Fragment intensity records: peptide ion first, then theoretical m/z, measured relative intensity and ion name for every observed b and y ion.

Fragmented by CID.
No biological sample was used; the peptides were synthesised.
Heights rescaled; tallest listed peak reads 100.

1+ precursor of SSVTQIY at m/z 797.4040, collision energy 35
mz=375.1874 | y=4.0 | assignment=b4; mz=423.2238 | y=3.0 | assignment=y3; mz=503.2460 | y=16.0 | assignment=b5; mz=524.2715 | y=6.0 | assignment=y4;
mz=616.3301 | y=100.0 | assignment=b6; mz=623.3399 | y=2.0 | assignment=y5

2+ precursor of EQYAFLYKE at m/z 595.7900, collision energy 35
mz=258.1085 | y=5.4 | assignment=b2; mz=276.1554 | y=23.2 | assignment=y2; mz=385.7078 | y=3.6 | assignment=y6^2; mz=421.1718 | y=3.6 | assignment=b3;
mz=439.2187 | y=46.4 | assignment=y3; mz=467.2395 | y=7.1 | assignment=y7^2; mz=492.2089 | y=3.6 | assignment=b4; mz=522.2635 | y=5.4 | assignment=b8^2;
mz=531.2687 | y=5.4 | assignment=y8^2; mz=552.3028 | y=78.6 | assignment=y4; mz=639.2773 | y=5.4 | assignment=b5; mz=699.3712 | y=100.0 | assignment=y5;
mz=752.3614 | y=8.9 | assignment=b6; mz=770.4083 | y=30.3 | assignment=y6; mz=915.4247 | y=14.3 | assignment=b7; mz=933.4716 | y=19.6 | assignment=y7;
mz=1043.5197 | y=5.4 | assignment=b8

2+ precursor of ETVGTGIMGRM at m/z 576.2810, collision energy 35
mz=231.0975 | y=3.0 | assignment=b2; mz=306.1594 | y=4.0 | assignment=y2; mz=330.1660 | y=2.0 | assignment=b3; mz=363.1809 | y=56.0 | assignment=y3;
mz=383.1909 | y=2.0 | assignment=y7^2; mz=387.1874 | y=5.0 | assignment=b4; mz=411.7017 | y=4.0 | assignment=y8^2; mz=461.2359 | y=27.0 | assignment=y9^2;
mz=488.2351 | y=7.0 | assignment=b5; mz=494.2214 | y=100.0 | assignment=y4; mz=501.7555 | y=24.0 | assignment=b10^2; mz=511.7597 | y=6.0 | assignment=y10^2;
mz=545.2566 | y=7.0 | assignment=b6; mz=607.3054 | y=14.0 | assignment=y5; mz=658.3406 | y=6.0 | assignment=b7; mz=664.3269 | y=72.0 | assignment=y6;
mz=765.3746 | y=15.0 | assignment=y7; mz=789.3811 | y=6.0 | assignment=b8; mz=822.3961 | y=47.0 | assignment=y8; mz=921.4645 | y=13.0 | assignment=y9;
mz=1002.5037 | y=3.0 | assignment=b10

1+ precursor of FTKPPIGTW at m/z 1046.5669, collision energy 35
mz=474.2711 | y=1.0 | assignment=b4; mz=573.3031 | y=4.0 | assignment=y5; mz=670.3559 | y=100.0 | assignment=y6; mz=684.4079 | y=4.0 | assignment=b6;
mz=741.4294 | y=3.0 | assignment=b7; mz=798.4509 | y=12.0 | assignment=y7; mz=842.4771 | y=8.0 | assignment=b8

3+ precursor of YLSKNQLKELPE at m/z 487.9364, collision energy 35
mz=245.1132 | y=15.0 | assignment=y2; mz=246.6445 | y=2.0 | assignment=b4^2; mz=277.1547 | y=11.0 | assignment=b2; mz=424.2372 | y=3.0 | assignment=b7^2;
mz=552.8060 | y=1.0 | assignment=b9^2; mz=593.3273 | y=100.0 | assignment=y10^2; mz=609.3481 | y=62.0 | assignment=b10^2; mz=615.3348 | y=4.0 | assignment=y5;
mz=649.8694 | y=11.0 | assignment=y11^2; mz=657.8745 | y=6.0 | assignment=b11^2; mz=728.4189 | y=1.0 | assignment=y6; mz=847.4672 | y=1.0 | assignment=b7

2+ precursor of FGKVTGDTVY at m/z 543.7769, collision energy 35
mz=182.0812 | y=35.0 | assignment=y1; mz=281.1496 | y=7.0 | assignment=y2; mz=333.1921 | y=13.0 | assignment=b3; mz=382.1973 | y=3.0 | assignment=y3;
mz=403.7058 | y=8.0 | assignment=b8^2; mz=432.2605 | y=10.0 | assignment=b4; mz=453.2400 | y=37.0 | assignment=b9^2; mz=497.2242 | y=1.0 | assignment=y4;
mz=533.3082 | y=13.0 | assignment=b5; mz=554.2457 | y=1.0 | assignment=y5; mz=590.3297 | y=2.0 | assignment=b6; mz=655.2933 | y=6.0 | assignment=y6;
mz=705.3566 | y=14.0 | assignment=b7; mz=754.3618 | y=2.0 | assignment=y7; mz=806.4043 | y=30.0 | assignment=b8; mz=882.4567 | y=2.0 | assignment=y8;
mz=905.4727 | y=100.0 | assignment=b9; mz=939.4782 | y=1.0 | assignment=y9

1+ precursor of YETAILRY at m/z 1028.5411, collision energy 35
mz=338.1823 | y=2.0 | assignment=y2; mz=394.1609 | y=3.0 | assignment=b3; mz=451.2664 | y=2.0 | assignment=y3; mz=465.1980 | y=4.0 | assignment=b4;
mz=564.3504 | y=1.0 | assignment=y4; mz=578.2820 | y=6.0 | assignment=b5; mz=635.3875 | y=4.0 | assignment=y5; mz=691.3661 | y=3.0 | assignment=b6;
mz=736.4352 | y=73.0 | assignment=y6; mz=847.4672 | y=30.0 | assignment=b7; mz=865.4778 | y=100.0 | assignment=y7

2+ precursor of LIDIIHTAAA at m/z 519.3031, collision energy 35
mz=161.0921 | y=6.0 | assignment=y2; mz=227.1754 | y=38.0 | assignment=b2; mz=292.1635 | y=2.0 | assignment=y6^2; mz=333.1768 | y=7.0 | assignment=y4;
mz=342.2024 | y=13.0 | assignment=b3; mz=348.7056 | y=2.0 | assignment=y7^2; mz=403.7422 | y=4.0 | assignment=b7^2; mz=406.2191 | y=7.0 | assignment=y8^2;
mz=439.2607 | y=17.0 | assignment=b8^2; mz=455.2864 | y=17.0 | assignment=b4; mz=462.7611 | y=9.0 | assignment=y9^2; mz=470.2358 | y=10.0 | assignment=y5;
mz=474.7793 | y=86.0 | assignment=b9^2; mz=568.3705 | y=5.0 | assignment=b5; mz=583.3198 | y=25.0 | assignment=y6; mz=696.4039 | y=10.0 | assignment=y7;
mz=705.4294 | y=3.0 | assignment=b6; mz=811.4308 | y=100.0 | assignment=y8; mz=877.5142 | y=29.0 | assignment=b8; mz=924.5149 | y=4.0 | assignment=y9;
mz=948.5513 | y=9.0 | assignment=b9